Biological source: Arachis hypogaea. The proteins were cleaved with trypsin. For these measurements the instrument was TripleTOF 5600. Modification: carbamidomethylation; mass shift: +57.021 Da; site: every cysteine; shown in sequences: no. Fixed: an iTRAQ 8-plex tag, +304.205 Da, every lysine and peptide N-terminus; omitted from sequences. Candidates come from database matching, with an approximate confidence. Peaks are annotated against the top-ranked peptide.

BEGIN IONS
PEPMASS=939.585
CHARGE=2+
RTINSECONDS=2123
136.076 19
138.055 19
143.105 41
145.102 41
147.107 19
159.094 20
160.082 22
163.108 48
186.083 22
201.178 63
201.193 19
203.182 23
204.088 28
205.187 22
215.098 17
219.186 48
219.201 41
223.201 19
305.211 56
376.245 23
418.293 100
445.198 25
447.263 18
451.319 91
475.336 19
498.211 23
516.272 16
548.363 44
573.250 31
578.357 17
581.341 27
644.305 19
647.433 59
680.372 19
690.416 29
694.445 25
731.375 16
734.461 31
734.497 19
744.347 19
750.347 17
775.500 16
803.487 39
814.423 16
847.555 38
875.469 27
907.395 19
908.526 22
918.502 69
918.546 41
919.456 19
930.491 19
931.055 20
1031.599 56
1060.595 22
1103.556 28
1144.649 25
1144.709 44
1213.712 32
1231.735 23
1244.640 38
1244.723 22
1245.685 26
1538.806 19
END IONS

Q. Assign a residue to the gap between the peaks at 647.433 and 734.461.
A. gap=87.028; residue=serine (S); residue mass=87.032

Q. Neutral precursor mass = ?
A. The expression (m/z − 1.00728) × 2 evaluates to 1877.155 Da.

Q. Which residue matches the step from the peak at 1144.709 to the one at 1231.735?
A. Spacing 87.026 -> serine (S), residue mass 87.032.

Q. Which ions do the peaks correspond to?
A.
mz,ion
305.211,intact tag
418.293,b1
451.319,y1
647.433,y3
690.416,b4
734.461,y4
803.487,b5
847.555,y5
918.502,b6
931.055,parent-NH3++
1031.599,b7
1144.709,b8
1213.712,b9-H2O
1231.735,b9

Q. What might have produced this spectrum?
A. LGSQLDILSPVK 99%

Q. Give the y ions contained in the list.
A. y1, y3, y4 and y5.

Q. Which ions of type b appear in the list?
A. b1, b4, b5, b6, b7, b8 and b9.